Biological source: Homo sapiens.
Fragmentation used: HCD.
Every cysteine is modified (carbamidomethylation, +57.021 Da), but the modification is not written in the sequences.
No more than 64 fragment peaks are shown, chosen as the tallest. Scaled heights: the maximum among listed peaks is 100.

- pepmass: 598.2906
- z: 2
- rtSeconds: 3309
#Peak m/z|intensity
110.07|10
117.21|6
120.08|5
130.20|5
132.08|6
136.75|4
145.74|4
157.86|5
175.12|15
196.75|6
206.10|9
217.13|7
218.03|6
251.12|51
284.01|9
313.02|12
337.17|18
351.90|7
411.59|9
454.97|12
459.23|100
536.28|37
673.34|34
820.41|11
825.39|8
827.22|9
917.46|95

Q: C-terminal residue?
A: Arginine [R].

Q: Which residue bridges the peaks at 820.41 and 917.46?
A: Difference 97.05, in line with proline (P) (residue mass 97.05).

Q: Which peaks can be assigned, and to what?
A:
175.12  y1+
536.28  y4+
673.34  y5+
337.17  y5++
820.41  y6+
917.46  y7+
459.23  y7++
251.12  a2+
110.07  immonium H
120.08  immonium F

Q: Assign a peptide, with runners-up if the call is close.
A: MFPFHFVDR (confidence 0.99)

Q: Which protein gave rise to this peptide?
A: Small ribosomal subunit protein uS9m (MRPS9, P82933), residues 314 to 322.

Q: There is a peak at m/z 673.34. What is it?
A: m/z 673.34 represents y5+, namely the last 5 residues (HFVDR), charge 1+.

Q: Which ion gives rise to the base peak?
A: The ion y7++ gives the peak at m/z 459.23; it corresponds to the last 7 residues (PFHFVDR), charge 2+.

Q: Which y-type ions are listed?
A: y1, y4, y5, y6 and y7.